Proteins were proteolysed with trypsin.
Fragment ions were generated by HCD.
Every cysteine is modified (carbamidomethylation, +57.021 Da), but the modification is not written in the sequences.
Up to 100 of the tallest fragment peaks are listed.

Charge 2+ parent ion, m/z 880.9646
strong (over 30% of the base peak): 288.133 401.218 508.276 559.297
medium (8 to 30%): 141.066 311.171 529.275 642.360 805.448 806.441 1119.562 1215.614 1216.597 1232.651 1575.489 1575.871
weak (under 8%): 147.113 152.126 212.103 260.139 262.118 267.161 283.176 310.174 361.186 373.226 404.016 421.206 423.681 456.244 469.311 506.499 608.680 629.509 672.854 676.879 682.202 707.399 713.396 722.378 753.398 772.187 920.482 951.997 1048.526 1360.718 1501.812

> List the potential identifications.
{"[+43.0058]-PFLQLAQDPTVPTYK": "secure, 99%"}

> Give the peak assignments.
141.066: b1; 147.113: y1; 260.139: a2; 288.133: b2; 310.174: y2; 373.226: a3; 401.218: b3; 508.276: y4; 529.275: b4; 642.360: b5; 713.396: b6; 805.448: y7; 1048.526: y9; 1119.562: y10; 1215.614: y11-NH3; 1232.651: y11; 1360.718: y12

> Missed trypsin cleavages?
Missed cleavages: none.